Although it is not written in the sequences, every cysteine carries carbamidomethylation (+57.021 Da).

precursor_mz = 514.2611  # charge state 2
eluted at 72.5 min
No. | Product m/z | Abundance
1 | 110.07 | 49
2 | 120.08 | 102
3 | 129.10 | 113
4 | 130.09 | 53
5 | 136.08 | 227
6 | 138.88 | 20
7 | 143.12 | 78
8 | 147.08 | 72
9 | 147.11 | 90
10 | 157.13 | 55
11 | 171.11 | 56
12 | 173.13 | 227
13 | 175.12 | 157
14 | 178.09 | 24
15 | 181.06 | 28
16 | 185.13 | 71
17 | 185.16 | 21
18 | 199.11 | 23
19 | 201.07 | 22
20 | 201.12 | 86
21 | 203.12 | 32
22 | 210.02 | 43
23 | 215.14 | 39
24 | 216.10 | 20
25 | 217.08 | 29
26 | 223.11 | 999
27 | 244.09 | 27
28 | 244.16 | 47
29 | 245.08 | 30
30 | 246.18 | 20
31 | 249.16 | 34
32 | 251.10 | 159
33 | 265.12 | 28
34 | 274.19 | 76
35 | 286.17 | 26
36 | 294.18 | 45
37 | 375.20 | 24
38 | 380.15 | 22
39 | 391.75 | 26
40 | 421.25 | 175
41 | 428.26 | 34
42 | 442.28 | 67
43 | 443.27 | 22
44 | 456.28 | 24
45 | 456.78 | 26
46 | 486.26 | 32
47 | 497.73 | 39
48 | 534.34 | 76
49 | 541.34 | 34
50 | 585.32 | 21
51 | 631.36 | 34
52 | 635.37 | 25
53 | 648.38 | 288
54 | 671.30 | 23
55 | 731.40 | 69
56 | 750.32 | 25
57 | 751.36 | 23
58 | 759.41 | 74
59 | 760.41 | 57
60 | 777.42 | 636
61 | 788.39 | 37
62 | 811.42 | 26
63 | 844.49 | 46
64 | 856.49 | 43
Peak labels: 120.08 = F immonium, 136.08 = Y immonium, 175.12 = y1, 216.10 = internal EN-CO, 223.11 = a2, 244.09 = internal EN, 251.10 = b2, 274.19 = y2, 375.20 = internal NLF, 380.15 = b3, 421.25 = y3, 534.34 = y4, 631.36 = y5-NH3, 648.38 = y5, 759.41 = y6-H2O, 777.42 = y6
Match: SYENLFVR
How sure: almost certain, 99%
Mass error: -5.6 ppm
Explained intensity: 59%
Backbone bonds with an ion: 6 of 7
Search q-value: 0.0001
Observed mass: 1026.508 Da

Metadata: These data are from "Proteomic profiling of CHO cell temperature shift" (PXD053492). The analysed material came from Cricetulus griseus. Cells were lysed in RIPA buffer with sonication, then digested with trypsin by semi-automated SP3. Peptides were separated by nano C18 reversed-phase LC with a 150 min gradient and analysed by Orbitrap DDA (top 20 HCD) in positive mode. Recorded for this sample: strain: CHO-K1 (monoclonal antibody producing); material: cells; medium: SFM-II; treatment: temperature shift to 31 °C. Cleaved with trypsin. Acquisition details: instrument Orbitrap Eclipse, fragmentation HCD.